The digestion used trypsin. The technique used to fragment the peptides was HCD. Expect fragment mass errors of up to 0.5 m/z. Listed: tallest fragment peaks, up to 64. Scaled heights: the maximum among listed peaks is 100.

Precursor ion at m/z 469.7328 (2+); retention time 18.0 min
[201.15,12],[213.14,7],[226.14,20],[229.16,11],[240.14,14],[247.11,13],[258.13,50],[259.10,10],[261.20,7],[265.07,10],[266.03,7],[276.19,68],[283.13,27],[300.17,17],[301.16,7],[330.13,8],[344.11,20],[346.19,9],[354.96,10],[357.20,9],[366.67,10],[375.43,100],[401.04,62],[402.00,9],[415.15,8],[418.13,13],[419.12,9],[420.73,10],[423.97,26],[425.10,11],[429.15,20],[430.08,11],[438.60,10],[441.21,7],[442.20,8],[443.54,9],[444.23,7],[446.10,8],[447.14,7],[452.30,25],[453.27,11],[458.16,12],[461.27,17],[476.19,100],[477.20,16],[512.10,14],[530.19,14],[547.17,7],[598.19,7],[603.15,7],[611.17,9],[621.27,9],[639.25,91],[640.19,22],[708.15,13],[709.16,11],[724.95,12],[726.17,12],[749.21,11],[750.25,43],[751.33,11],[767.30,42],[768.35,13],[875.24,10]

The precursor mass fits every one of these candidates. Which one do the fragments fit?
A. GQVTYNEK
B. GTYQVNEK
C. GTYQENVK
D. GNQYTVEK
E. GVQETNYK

Option D. b and y ions matched in the spectrum: 2 for A, 2 for B, 1 for C, 7 for D and 2 for E.

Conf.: 99%
Matched peaks:
276.19,y(2)
375.43,y(3)
476.19,y(4)
639.25,y(5)
767.30,y(6)
441.21,y(7)^2
300.17,b(3)
258.13,y(2)-H2O
357.20,y(3)-H2O
621.27,y(5)-H2O
283.13,b(3)-NH3
446.10,b(4)-NH3
547.17,b(5)-NH3
477.20,y(4) isotope
640.19,y(5) isotope
768.35,y(6) isotope